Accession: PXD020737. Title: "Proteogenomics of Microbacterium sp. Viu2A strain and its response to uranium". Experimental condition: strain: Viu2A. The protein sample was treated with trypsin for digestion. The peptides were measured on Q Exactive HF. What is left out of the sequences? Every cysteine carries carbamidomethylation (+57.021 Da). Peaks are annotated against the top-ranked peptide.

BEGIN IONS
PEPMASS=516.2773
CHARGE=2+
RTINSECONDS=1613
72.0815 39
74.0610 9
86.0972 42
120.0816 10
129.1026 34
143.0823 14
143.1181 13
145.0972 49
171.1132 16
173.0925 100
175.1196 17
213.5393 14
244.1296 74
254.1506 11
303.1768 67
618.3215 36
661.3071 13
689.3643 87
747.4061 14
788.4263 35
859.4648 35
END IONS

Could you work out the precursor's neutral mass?
1030.540 Da. Working: subtract the proton mass 1.00728 from the m/z, then multiply by 2.

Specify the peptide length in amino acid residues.
10 residues.

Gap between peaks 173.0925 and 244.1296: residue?
Gap of 71.0371 observed, consistent with residue mass 71.0371 for alanine (A).

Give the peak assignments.
72.08 = V immonium | 74.06 = a_1 | 86.10 = L/I immonium | 143.08 = internal-AA | 143.12 = internal-AV-CO | 145.10 = a_2 | 171.11 = internal-AV | 173.09 = b_2 | 175.12 = y_1 | 244.13 = b_3 | 303.18 = y_2 | 618.32 = y_5 | 689.36 = y_6 | 788.43 = y_7 | 859.46 = y_8

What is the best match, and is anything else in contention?
TAAVASIDQR [secure, 99%]

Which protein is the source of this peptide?
Glycosyltransferase family 2 protein (F6W70_05895, A0AAD3X5U6, Microbacterium maritypicum), residues 849 to 858 (shared; other genes: 3).